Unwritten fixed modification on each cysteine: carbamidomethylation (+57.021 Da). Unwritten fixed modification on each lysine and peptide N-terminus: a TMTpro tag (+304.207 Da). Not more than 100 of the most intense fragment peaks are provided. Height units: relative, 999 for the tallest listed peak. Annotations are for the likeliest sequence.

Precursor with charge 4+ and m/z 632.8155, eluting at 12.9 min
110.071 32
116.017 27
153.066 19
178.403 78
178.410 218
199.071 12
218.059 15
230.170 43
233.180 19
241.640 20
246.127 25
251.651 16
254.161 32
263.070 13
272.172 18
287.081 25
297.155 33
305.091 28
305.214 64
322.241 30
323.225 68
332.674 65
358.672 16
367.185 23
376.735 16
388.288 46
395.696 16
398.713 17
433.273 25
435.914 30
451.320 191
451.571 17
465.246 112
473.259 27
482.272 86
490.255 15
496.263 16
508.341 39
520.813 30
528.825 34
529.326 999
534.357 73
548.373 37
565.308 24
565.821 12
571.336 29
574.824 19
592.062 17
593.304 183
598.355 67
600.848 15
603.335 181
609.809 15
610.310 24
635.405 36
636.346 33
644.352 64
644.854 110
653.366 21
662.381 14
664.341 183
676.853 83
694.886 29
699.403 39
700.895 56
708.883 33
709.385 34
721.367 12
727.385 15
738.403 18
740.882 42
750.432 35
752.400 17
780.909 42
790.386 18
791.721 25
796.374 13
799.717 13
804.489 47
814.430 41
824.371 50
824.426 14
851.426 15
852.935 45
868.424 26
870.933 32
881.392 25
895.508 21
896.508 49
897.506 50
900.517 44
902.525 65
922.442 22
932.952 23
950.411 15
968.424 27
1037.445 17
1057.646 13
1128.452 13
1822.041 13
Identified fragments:
mz,ion
451.320,y1+ +K
508.341,y2+ +G
804.489,y5+ +PAQ
1057.646,y7+ +PR
529.326,y7++
644.352,y9++ +DD
700.895,y10++ +I
780.909,y11++ +C
824.426,y12++ +S
852.935,y13++ +G
932.952,y14++ +C
465.246,b1+ +C
593.304,b2+ +Q
664.341,b3+ +A
824.371,b4+ +C
881.392,b5+ +G
968.424,b6+ +S
1128.452,b7+ +C
520.813,y7-NH3++
950.411,b6-H2O+
565.308,a2+
636.346,a3+
796.374,a4+
218.059,internal-CG
254.161,internal-PR
287.081,internal-CGS-H2O
297.155,internal-PAQ
305.091,internal-CGS
305.214,cleaved tag
Putative peptide: CQACGSCIDDPRPAQGK (prob. 0.99)
Modifications: only the fixed ones; Precursor error: +4.0 ppm; Share of listed intensity explained: 49%; Bond coverage: 12 of 16; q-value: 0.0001; Precursor neutral mass: 2527.233 Da

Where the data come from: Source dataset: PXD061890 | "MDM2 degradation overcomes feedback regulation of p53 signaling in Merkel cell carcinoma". Derived from Homo sapiens. Proteins were cut into peptides with trypsin. Acquisition details: instrument Orbitrap Fusion Lumos, fragmentation HCD.